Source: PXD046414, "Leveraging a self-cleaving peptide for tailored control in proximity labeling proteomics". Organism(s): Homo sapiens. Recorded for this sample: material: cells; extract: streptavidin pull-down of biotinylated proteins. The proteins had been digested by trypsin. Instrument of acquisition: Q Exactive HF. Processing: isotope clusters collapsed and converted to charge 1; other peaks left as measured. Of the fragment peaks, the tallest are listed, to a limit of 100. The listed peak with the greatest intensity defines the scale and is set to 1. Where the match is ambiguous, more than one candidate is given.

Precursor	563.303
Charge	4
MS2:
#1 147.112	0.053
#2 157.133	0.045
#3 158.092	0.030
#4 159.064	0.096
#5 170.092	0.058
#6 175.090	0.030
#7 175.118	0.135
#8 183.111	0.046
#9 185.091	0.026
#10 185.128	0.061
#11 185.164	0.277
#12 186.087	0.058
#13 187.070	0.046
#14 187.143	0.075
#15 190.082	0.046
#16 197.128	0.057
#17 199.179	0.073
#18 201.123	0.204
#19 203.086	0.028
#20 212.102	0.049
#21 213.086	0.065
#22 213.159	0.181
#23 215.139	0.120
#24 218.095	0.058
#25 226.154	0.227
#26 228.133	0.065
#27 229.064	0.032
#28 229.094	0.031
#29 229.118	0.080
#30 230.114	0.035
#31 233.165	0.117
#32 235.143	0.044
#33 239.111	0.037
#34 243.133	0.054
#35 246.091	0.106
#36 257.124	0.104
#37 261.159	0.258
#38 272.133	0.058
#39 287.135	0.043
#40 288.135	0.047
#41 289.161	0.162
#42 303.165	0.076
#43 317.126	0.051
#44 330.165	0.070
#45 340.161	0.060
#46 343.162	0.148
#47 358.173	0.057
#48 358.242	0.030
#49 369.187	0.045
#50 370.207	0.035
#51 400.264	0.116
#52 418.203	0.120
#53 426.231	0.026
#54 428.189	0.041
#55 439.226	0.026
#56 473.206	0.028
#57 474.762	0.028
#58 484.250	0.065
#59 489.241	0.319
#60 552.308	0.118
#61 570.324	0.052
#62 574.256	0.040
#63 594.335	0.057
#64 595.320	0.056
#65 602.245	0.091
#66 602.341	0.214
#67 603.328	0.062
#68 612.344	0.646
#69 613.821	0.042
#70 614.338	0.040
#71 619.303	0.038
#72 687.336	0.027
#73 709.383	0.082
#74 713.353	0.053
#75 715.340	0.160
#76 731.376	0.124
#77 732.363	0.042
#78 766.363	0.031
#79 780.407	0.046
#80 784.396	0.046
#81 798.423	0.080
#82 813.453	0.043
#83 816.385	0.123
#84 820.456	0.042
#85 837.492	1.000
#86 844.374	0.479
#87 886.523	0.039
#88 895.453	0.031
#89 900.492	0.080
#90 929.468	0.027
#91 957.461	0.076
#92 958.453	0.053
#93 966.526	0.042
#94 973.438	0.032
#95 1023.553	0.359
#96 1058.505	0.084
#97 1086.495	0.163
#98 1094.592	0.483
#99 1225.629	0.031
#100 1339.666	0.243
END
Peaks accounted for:
  147.112 y1
  185.164 a2
  213.159 b2
  226.154 y2-H2O
  257.124 int(AGQ)
  287.135 int(GQT)
  317.126 int(NMA)
  330.165 int(TLD)
  343.162 int(DIN)
  358.173 int(AGQT)
  369.187 int(PDR)
  370.207 int(LAGQ)
  400.264 y3
  474.762 y8-H2O++
  552.308 b6-H2O
  570.324 b6
  594.335 y5-H2O
  595.320 y5-NH3
  612.344 y5
  784.396 y14++
  837.492 y7
  966.526 y8
  1023.553 y9
  1094.592 y10
  1225.629 y11
  1339.666 y12
Best match: VLAGQTLDINMAGEPKPDRPK
Assignment confidence: confident, 99%
Molecular formula: C97H164N28O31S | Monoisotopic mass: 2249.1838 Da | Share of listed intensity explained: 44% | Cleavages seen: 12 of 20 | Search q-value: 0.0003 | Taxon: Homo sapiens